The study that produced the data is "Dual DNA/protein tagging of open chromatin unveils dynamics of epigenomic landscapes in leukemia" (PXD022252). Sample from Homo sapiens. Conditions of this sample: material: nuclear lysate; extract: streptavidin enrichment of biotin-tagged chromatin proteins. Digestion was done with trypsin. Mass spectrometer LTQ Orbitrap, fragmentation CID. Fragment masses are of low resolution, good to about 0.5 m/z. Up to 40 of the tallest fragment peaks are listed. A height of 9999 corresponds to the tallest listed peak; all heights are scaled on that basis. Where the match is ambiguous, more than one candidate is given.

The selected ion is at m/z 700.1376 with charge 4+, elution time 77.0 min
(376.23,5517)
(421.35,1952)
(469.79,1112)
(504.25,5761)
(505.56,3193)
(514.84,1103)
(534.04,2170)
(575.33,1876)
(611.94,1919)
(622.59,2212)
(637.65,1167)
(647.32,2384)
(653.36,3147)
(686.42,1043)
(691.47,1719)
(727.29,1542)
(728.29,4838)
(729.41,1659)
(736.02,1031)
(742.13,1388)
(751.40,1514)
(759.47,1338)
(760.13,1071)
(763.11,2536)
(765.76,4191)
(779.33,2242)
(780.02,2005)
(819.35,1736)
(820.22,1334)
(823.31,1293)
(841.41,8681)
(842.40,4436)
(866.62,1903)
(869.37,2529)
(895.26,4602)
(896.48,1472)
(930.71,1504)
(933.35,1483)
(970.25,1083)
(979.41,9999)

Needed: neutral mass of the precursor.
The calculation (m/z − 1.00728) × 4 returns 2796.521 Da.

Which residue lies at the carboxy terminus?
K, that is, lysine.

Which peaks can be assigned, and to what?
  376.23 y1
  504.25 y2
  575.33 y3
  819.35 y5
  779.33 y12^2
  866.62 y14^2
  895.26 y15^2
  930.71 y16^2
  979.41 y17^2
  728.29 b5
  841.41 b6
  763.11 b14^2
  933.35 b17^2
  611.94 b11-H2O^2
  729.41 b5 isotope
  842.40 b6 isotope

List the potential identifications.
[+229.1629]-AQIADLPAGSSGNILVELDEAQK[+229.1629]
Confidence: firm

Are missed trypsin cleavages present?
No missed sites.

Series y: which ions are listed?
y1, y2, y3, y5, y12, y14, y15, y16 and y17.